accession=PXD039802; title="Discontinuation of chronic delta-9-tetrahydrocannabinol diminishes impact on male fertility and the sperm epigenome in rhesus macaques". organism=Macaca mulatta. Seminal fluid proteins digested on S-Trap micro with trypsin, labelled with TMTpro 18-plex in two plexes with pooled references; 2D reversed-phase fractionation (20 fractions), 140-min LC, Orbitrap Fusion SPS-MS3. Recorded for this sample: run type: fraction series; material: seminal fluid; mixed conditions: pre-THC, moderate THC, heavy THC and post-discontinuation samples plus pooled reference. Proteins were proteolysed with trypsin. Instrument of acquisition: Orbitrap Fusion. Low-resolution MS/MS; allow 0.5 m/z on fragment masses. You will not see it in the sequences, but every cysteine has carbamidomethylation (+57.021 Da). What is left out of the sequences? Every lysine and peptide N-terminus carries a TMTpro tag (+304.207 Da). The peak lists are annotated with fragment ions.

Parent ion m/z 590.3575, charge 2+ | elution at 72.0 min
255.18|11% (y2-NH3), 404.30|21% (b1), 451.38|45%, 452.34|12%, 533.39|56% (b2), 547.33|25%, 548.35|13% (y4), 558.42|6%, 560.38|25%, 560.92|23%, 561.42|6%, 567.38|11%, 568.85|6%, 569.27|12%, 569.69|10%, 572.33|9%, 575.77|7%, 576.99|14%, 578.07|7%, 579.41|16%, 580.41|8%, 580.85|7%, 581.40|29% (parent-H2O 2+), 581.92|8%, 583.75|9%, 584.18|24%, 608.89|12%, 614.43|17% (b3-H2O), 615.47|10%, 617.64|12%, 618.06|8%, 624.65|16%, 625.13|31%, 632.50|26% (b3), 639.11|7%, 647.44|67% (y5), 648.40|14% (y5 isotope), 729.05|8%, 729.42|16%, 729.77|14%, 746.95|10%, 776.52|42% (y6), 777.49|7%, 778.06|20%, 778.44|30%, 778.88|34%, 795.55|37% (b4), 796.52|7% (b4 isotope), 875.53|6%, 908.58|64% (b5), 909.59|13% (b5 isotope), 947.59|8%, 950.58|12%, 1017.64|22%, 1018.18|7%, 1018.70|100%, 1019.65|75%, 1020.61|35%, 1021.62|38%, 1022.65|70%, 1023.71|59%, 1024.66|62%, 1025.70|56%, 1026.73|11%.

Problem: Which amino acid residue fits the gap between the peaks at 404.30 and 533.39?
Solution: Observed difference: 129.09. Matching residue: glutamate (E). Residue mass: 129.04.

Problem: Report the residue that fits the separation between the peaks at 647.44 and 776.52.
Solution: A gap of 129.08 fits glutamate (E), residue mass 129.04.

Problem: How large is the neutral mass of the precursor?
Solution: 1178.700 Da [(m/z − 1.00728) × 2].

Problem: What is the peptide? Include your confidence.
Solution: VEVYLPR
Assignment confidence: secure
Alternatives: none close

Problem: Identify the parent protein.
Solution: Neuroserpin (SERPINI1, F6V360), residues 288 to 294.